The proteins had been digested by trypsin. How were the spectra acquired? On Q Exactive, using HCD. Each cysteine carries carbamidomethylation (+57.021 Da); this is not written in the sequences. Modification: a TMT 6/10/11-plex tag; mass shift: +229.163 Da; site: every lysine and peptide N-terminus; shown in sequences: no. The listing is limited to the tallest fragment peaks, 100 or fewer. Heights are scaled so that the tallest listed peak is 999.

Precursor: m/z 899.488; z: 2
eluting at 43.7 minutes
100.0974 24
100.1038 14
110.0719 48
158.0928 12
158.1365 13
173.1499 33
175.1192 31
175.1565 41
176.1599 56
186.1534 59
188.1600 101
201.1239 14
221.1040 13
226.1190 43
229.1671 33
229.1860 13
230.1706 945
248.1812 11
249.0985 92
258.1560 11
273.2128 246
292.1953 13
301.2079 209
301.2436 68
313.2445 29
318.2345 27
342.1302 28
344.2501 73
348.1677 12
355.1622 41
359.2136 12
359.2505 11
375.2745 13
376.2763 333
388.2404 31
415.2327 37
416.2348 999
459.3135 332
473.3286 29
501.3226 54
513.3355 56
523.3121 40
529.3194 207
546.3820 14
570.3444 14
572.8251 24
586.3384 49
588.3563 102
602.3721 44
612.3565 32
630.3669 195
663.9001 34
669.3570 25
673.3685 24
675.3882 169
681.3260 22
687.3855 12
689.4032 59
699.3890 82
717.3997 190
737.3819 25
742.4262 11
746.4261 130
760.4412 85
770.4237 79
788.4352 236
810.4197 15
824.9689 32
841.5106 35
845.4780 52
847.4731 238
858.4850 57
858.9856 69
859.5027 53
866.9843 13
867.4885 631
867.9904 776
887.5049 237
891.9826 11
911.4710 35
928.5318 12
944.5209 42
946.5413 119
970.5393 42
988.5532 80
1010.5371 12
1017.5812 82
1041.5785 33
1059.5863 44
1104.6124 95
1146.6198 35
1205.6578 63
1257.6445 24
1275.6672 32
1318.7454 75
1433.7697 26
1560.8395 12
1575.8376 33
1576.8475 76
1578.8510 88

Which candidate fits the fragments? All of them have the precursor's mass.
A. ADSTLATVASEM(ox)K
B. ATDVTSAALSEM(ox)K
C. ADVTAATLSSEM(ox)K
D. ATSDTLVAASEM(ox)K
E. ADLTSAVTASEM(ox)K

E, namely ADLTSAVTASEM(ox)K.

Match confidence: 0.99
What each peak is:
ion	m/z
whole tag	230.1706
a1	273.2128
b1	301.2079
y1-NH3	359.2505
y1	376.2763
a2	388.2404
b2	416.2348
y2-CH4SO	459.3135
a3	501.3226
y2	523.3121
b3	529.3194
y3-CH4SO	588.3563
a4	602.3721
b4-H2O	612.3565
b4	630.3669
y4-CH4SO	675.3882
a5	689.4032
b5-H2O	699.3890
b5	717.3997
y5-CH4SO	746.4261
a6	760.4412
b6-H2O	770.4237
b6	788.4352
y5	810.4197
y6-CH4SO	847.4731
prec-CH4SO++	867.4885
prec-CH4SO++ M+1	867.9904
b7	887.5049
y6	911.4710
y7-CH4SO	946.5413
b8-H2O	970.5393
b8	988.5532
y7	1010.5371
y8-CH4SO	1017.5812
b9-H2O	1041.5785
b9	1059.5863
y9-CH4SO	1104.6124
b10	1146.6198
y10-CH4SO	1205.6578
b11-H2O	1257.6445
b11	1275.6672
y11-CH4SO	1318.7454
y12-CH4SO	1433.7697